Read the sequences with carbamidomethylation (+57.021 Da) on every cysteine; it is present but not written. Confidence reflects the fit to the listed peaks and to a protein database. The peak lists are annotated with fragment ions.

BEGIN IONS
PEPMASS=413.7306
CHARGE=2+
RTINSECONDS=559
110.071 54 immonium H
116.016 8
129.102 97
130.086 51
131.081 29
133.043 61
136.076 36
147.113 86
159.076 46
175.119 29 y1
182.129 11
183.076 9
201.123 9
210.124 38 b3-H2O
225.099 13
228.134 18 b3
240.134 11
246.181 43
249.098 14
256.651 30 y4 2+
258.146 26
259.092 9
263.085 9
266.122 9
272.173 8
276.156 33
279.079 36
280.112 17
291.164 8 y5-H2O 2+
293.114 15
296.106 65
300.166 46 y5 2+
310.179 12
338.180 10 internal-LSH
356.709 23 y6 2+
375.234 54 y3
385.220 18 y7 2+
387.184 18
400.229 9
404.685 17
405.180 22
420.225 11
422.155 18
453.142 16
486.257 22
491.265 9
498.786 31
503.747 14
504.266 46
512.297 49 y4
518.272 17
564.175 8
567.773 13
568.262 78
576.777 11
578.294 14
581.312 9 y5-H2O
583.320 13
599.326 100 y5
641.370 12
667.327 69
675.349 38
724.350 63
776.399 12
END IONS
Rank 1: GGLSHSLR (confidence 0.99)
Formula: C34H59N13O11
Error: +1.1 ppm
Matched intensity: 27%
From protein: TBC1 domain family member 15 (Tbc1d15, Q9CXF4)
Position in protein: 328-335
Measured neutral mass: 825.447 Da
Residues whose order the peaks leave open: S6-L7
Further peaks fit a co-eluting peptide: TGVYEEK (2+), giving y1 (147.113), b2 (159.076), b3 (258.146), y2 (276.156), y4 (568.262), y5 (667.327), y6 (724.350)

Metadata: Taxonomy: Mus musculus. The peptides result from digestion with trypsin. Peptides were fragmented with HCD and the spectra were recorded on Orbitrap Exploris 480.